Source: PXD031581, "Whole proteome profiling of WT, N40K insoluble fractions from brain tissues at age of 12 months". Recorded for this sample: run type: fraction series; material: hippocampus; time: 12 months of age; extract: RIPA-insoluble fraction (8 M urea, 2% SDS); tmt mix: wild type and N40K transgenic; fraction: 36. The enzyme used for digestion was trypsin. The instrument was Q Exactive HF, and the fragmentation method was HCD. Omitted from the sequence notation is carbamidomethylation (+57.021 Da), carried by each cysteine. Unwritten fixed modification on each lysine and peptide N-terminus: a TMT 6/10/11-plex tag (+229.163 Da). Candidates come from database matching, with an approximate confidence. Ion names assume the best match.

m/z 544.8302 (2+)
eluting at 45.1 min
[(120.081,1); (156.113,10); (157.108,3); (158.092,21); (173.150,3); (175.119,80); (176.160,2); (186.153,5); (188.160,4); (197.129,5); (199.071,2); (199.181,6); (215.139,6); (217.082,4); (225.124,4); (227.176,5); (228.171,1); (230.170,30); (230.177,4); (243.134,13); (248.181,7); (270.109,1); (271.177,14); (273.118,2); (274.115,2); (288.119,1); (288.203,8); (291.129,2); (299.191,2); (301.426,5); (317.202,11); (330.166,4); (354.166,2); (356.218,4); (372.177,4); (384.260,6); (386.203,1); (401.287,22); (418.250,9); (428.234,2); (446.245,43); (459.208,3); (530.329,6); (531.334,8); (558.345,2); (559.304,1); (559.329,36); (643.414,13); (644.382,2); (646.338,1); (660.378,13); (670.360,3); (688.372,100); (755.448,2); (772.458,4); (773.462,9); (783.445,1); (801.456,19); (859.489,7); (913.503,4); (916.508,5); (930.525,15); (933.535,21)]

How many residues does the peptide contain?
It has 7 residues.

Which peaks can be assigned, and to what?
y1-H2O 157.11
y1-NH3 158.09
y1 175.12
LL-CO internal 199.18
EI-CO internal 215.14
EI-H2O internal 225.12
LL internal 227.18
whole tag 230.17
EI internal 243.13
y2-NH3 271.18
y2 288.20
b1 317.20
EIE-H2O internal 354.17
IEL internal 356.22
EIE internal 372.18
y3-NH3 384.26
y3 401.29
a2 418.25
b2-H2O 428.23
b2 446.25
y4 530.33
a3 531.33
b3 559.33
y5 643.41
a4 660.38
b4-H2O 670.36
b4 688.37
y6 772.46
a5 773.46
b5-H2O 783.45
b5 801.46

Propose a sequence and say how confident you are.
1. SEIELLR 0.99

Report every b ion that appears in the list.
b1, b2, b3, b4 and b5.

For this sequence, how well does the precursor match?
That is an error of +1.7 ppm, since the calculated m/z is 544.8293.

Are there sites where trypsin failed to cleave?
The peptide contains none.

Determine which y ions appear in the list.
y1, y2, y3, y4, y5 and y6.